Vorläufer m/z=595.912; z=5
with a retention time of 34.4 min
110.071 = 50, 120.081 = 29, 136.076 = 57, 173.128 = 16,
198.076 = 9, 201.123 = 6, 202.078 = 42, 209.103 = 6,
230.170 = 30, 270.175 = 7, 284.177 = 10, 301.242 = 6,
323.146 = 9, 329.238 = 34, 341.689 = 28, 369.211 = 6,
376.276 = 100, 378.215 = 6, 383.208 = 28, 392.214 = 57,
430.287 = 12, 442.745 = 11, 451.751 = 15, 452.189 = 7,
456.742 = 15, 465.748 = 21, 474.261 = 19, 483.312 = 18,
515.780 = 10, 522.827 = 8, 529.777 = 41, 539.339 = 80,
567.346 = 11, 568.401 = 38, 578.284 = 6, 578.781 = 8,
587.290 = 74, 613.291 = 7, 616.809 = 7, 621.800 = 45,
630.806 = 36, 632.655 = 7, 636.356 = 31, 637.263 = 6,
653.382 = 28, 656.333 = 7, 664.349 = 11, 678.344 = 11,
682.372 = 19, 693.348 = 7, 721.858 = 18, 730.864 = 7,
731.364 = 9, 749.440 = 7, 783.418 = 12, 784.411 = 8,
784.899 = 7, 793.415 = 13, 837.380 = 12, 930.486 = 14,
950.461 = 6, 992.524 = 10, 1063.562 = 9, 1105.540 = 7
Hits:
1. (tmt)-SIHDTFQDSLSLANHAENLNYK(tmt)	0.99
Chemical formula: C125[13C]8H205N33[15N]2O42; Theoretical neutral mass: 2974.5190 Da; Matched intensity: 78%; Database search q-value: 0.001; Precursor neutral mass: 2974.524 Da
Assigned peaks: 110.071 H immonium, 120.081 F immonium, 136.076 Y immonium, 173.128 int. SL-CO, 201.123 int. SL, 209.103 int. HA, 230.170 cleaved tag, 270.175 y2(2+), 284.177 b3(2+), 323.146 int. ANH, 341.689 b4(2+), 376.276 y1, 383.208 b5-H2O(2+), 392.214 b5(2+), 430.287 b2, 452.189 int. NHAE, 456.742 b6-H2O(2+), 465.748 b6(2+), 529.777 b7(2+), 539.339 y2, 567.346 b3, 578.284 b8-H2O(2+), 578.781 b8-NH3(2+), 587.290 b8(2+), 621.800 b9-H2O(2+), 630.806 b9(2+), 632.655 b15(3+), 636.356 y3-NH3, 653.382 y3, 656.333 b16(3+), 678.344 b10-H2O(2+), 682.372 b4, 693.348 y10-NH3(2+), 721.858 b11-H2O(2+), 730.864 b11(2+), 731.364 b11(2+)+i, 749.440 y4-NH3, 783.418 b5, 793.415 y12-NH3(2+), 930.486 b6, 992.524 y6-NH3, 1063.562 y7-NH3, 1105.540 b18(2+)

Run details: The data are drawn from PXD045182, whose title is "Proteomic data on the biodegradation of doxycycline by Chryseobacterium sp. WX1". The sample material stems from Chryseobacterium sp. P567. Recorded for this sample: strain: WX1; material: cells; time: 24 h; medium: doxycycline degradation medium. The proteins had been digested by trypsin. Acquired on Orbitrap Exploris 480 with HCD.